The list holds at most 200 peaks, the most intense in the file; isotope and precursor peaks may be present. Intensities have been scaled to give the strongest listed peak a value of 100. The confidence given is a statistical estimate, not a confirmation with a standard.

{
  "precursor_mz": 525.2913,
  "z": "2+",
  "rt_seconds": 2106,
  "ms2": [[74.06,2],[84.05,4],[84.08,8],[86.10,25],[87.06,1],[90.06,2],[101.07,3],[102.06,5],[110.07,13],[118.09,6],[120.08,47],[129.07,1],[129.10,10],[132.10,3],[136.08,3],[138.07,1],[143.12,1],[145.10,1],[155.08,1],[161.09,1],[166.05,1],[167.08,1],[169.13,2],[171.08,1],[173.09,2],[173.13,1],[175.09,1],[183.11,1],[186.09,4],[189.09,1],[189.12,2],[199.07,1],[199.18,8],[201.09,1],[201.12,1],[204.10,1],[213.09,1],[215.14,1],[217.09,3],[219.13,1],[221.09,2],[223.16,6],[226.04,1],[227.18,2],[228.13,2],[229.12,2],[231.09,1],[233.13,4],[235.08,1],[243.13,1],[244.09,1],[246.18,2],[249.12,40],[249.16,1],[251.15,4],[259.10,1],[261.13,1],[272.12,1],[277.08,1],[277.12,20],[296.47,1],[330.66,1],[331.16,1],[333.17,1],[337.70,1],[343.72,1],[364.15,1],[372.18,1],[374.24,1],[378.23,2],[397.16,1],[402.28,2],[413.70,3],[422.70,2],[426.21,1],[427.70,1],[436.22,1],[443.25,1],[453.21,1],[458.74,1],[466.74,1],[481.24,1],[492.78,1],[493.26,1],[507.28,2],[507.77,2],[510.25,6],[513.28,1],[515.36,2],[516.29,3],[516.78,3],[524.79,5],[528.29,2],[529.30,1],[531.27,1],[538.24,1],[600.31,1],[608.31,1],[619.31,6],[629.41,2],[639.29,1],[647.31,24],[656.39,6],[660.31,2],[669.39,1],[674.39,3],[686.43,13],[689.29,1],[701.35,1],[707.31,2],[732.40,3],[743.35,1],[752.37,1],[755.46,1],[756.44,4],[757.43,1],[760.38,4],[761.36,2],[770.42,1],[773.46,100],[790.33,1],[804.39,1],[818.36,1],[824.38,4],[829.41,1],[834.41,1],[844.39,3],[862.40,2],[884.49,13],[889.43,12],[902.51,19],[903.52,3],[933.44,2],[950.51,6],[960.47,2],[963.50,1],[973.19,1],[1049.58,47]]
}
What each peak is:
m/z 118.09: y1
m/z 246.18: y2
m/z 402.28: y3
m/z 515.36: y4
m/z 629.41: y5
m/z 686.43: y6
m/z 343.72: y6^2
m/z 773.46: y7
m/z 902.51: y8
m/z 277.12: b2
m/z 364.15: b3
m/z 804.39: b7
m/z 755.46: y7-18
m/z 756.44: y7-17
m/z 378.23: y7-18^2
m/z 884.49: y8-18
m/z 259.10: b2-18
m/z 249.12: a2
m/z 516.29: p-18^2
m/z 516.78: p-17^2
m/z 1049.58: p
m/z 228.13: internal NL
m/z 84.05: imm. E-18
m/z 84.08: imm. K-17
m/z 86.10: imm. L/I
m/z 87.06: imm. N
m/z 102.06: imm. E
m/z 120.08: imm. F
Hits:
#1 FESGNLRKV | high
Modifications: none
Error: +1.4 ppm
Explained intensity: 62%
Bonds covered: 8 of 8
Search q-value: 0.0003
From protein: Cytosolic carboxypeptidase 1 (AGTPBP1, Q9UPW5)
Species: Homo sapiens
Neutral mass: 1048.568 Da

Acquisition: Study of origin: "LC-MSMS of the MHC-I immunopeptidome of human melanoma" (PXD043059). Origin (species): Homo sapiens. Note that the peptides were measured with no protease digestion. Which instrument? orbitrap.